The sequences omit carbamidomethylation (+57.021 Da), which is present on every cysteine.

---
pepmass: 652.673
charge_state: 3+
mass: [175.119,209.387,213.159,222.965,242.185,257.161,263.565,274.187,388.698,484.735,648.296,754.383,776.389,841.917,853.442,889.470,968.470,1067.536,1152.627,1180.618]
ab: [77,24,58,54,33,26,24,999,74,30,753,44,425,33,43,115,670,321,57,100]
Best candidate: EEREPLVDVIKGSDDVR
Match probability: 0.99
Modified residues: none; Formula: C82H138N24O31; Share of listed intensity explained: 97%; Protein: Heat shock protein Hsp20 (hsp20-4, A0A060HNB5); Taxon: Nitrososphaera viennensis; Neutral mass: 1954.997 Da
Matched peaks:
  175.119 y1
  274.187 y2
  648.296 y6
  776.389 y7
  388.698 y7 2+
  889.470 y8
  754.383 b6
  853.442 b7
  968.470 b8
  484.735 b8 2+
  1067.536 b9
  1180.618 b10
  841.917 b15 2+
  257.161 y2-NH3
  1152.627 a10
  213.159 internal LV
  242.185 internal IK

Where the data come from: Species sampled: Nitrososphaera viennensis EN76. Recorded for this sample: strain: EN76; material: cells; treatment: copper limitation (TETA chelator); time: 13 days; extract: TRIzol protein extract. Protein cleavage by trypsin. Instrument for these spectra: Q Exactive Plus. Fragment m/z values are singly charged equivalents where a charge could be assigned, and as recorded otherwise.